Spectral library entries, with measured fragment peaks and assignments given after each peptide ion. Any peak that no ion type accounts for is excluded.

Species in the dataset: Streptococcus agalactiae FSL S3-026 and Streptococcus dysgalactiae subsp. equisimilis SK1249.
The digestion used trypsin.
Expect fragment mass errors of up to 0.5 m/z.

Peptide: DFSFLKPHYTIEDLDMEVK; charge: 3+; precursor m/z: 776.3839
479.19 24 b4-18
486.88 32 b8^2
506.24 35 y4
568.48 38 b9^2
619.03 100 b10^2
621.31 21 y5
675.48 48 b11^2
678.31 35 y11^2
721.33 22 b6-17
740.13 72 b12^2
795.62 26 y13^2
797.62 38 b13^2
849.45 51 y7
850.57 30 y7 isotope
859.69 40 y14^2
911.75 68 b15^2
916.17 47 y15^2
972.54 21 b8
978.48 76 y8
979.42 58 y8 isotope
989.69 37 y16^2
1033.18 96 y17^2
1041.72 85 b17^2
1091.37 72 y9 or b18^2
1192.54 29 y10
1193.65 24 y10 isotope
ID confidence: 99%